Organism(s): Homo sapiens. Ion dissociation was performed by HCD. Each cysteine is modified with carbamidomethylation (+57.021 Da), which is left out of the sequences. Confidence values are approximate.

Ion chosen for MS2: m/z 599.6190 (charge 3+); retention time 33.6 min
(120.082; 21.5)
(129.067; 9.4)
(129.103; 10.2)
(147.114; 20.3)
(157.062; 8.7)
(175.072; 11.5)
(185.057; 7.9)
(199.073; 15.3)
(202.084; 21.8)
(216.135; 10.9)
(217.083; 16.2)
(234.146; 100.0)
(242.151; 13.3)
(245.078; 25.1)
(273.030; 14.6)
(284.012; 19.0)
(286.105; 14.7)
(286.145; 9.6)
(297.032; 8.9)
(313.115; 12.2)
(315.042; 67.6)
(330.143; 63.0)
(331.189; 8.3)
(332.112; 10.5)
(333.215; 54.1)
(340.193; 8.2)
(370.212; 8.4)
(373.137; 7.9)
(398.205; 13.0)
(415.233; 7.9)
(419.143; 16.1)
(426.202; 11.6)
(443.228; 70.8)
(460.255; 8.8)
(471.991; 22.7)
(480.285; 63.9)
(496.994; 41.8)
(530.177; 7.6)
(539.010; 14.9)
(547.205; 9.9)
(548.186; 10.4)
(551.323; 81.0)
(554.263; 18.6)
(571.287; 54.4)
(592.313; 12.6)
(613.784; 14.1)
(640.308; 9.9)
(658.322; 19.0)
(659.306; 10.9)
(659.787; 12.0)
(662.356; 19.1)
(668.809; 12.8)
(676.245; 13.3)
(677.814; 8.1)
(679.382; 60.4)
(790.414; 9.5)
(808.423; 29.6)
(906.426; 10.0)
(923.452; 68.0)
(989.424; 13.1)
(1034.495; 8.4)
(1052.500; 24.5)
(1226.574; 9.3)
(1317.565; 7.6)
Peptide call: SNQLQSSEDEQAFVSK
Certainty: 99%
Mods: none | Calculated mass: 1795.8224 Da | Error: +7.1 ppm | Intensity explained: 77% | Order not fixed by the main ion series: S1-N2
Ion assignments: 120.082 -> immonium F | 129.103 -> y1-H2O | 147.114 -> y1 | 157.062 -> int SS-H2O | 175.072 -> int SS | 185.057 -> b2-NH3 | 199.073 -> int SE-H2O | 202.084 -> b2 | 216.135 -> y2-H2O | 217.083 -> int SE | 234.146 -> y2 | 242.151 -> int QL | 245.078 -> int ED | 313.115 -> b3-NH3 | 330.143 -> b3 | 331.189 -> y6-H2O²⁺ | 332.112 -> int SED | 333.215 -> y3 | 340.193 -> y6²⁺ | 370.212 -> int QLQ | 373.137 -> int DEQ | 415.233 -> a4 | 419.143 -> int SSED | 426.202 -> b4-NH3 | 443.228 -> b4 | 480.285 -> y4 | 551.323 -> y5 | 554.263 -> b5-NH3 | 571.287 -> b5 | 613.784 -> y11²⁺ | 640.308 -> b6-H2O | 658.322 -> b6 | 662.356 -> y6-NH3 | 668.809 -> y12-H2O²⁺ | 677.814 -> y12²⁺ | 679.382 -> y6 | 790.414 -> y7-H2O | 808.423 -> y7 | 906.426 -> y8-NH3 | 923.452 -> y8 | 989.424 -> b9 | 1034.495 -> y9-H2O | 1052.500 -> y9 | 1317.565 -> b12